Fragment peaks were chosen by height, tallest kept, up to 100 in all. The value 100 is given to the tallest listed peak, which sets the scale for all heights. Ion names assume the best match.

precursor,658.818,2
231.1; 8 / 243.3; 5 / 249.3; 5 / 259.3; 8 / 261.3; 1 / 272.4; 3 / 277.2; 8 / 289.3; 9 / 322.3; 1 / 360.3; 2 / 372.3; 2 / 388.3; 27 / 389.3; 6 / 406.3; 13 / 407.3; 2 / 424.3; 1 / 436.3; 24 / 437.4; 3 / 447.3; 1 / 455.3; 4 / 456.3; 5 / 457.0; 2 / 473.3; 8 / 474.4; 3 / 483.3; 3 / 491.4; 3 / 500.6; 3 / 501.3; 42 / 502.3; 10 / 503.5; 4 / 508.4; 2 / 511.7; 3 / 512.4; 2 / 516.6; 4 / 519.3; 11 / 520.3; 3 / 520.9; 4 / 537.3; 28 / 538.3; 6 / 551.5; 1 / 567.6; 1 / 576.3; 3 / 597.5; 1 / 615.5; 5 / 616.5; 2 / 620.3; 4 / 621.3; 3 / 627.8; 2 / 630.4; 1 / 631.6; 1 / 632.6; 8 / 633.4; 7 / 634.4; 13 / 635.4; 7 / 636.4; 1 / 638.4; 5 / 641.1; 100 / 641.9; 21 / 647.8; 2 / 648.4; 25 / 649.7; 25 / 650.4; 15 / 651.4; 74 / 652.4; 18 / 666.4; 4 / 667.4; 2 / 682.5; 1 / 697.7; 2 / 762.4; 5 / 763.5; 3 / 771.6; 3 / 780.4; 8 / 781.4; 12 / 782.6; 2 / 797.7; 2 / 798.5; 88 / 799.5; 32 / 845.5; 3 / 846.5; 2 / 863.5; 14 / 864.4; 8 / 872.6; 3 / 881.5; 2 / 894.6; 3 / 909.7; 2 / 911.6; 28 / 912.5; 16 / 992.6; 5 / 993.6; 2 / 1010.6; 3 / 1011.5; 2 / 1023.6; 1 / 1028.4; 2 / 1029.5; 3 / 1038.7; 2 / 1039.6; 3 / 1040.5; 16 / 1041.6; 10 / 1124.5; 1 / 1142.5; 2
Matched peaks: 289.3 (y2), 436.3 (y3), 537.3 (y4), 651.4 (y5), 798.5 (y6), 911.6 (y7), 456.3 (y7(2+)), 1040.5 (y8), 277.2 (b2), 406.3 (b3), 519.3 (b4), 666.4 (b5), 881.5 (b7), 1142.5 (b9), 634.4 (y5-NH3), 781.4 (y6-NH3), 894.6 (y7-NH3), 259.3 (b2-H2O), 388.3 (b3-H2O), 501.3 (b4-H2O), 648.4 (b5-H2O), 762.4 (b6-H2O), 863.5 (b7-H2O), 1010.6 (b8-H2O), 249.3 (a2), 491.4 (a4), 638.4 (a5), 407.3 (b3 13C), 437.4 (y3 13C), 502.3 (b4-H2O 13C), 538.3 (y4 13C), 635.4 (y5-NH3 13C), 652.4 (y5 13C), 667.4 (b5 13C), 782.6 (y6-NH3 13C), 799.5 (y6 13C), 912.5 (y7 13C), 1041.6 (y8 13C)
Peptide call: EFELFNTFNR
Estimated confidence: secure
Modifications: none
Molecular formula: C61H85N15O18
Calculated mass: 1315.6197 Da
Matched intensity: 63%
Cleavages seen: 8 of 9
Order not fixed by the main ion series: E1-F2

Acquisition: Species in the dataset: Bathymodiolus thermophilus and Bathymodiolus azoricus. Sample conditions: material: gill tissue. Digestion: trypsin. Fragment tolerance: 0.5 m/z.